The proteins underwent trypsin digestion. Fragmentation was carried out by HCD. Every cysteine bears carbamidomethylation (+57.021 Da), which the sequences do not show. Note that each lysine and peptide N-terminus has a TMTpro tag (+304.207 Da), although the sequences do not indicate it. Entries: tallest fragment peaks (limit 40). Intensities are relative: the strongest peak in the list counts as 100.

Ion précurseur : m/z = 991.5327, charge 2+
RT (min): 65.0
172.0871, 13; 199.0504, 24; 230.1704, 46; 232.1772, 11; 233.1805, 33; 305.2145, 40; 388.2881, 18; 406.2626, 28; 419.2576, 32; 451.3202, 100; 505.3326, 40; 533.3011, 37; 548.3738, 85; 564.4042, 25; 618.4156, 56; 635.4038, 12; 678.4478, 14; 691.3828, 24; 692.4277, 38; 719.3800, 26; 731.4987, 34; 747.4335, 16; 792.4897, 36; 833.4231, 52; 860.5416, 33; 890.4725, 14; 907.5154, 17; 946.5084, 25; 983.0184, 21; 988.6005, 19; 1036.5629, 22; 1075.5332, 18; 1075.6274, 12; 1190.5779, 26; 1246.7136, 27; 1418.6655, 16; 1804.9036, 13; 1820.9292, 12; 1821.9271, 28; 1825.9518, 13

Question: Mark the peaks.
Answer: 451.3202 = y1; 564.4042 = y2; 678.4478 = y3; 792.4897 = y4; 907.5154 = y5; 1036.5629 = y6; 419.2576 = b1; 533.3011 = b2; 719.3800 = b3; 833.4231 = b4; 946.5084 = b5; 1190.5779 = b7; 1418.6655 = b9; 691.3828 = a3; 983.0184 = p-NH3++; 305.2145 = cleaved tag

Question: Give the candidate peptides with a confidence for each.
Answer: NNWNIEDNNIK
Confidence in the match: 0.99

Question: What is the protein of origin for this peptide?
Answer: Copper-transporting ATPase 1 (ATP7A, Q04656, Homo sapiens), residues 1133 to 1143.

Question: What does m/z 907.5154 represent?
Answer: The peak at m/z 907.5154 is the ion y5, which here means the last 5 residues (DNNIK), charge 1+.

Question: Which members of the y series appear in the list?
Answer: y1, y2, y3, y4, y5 and y6.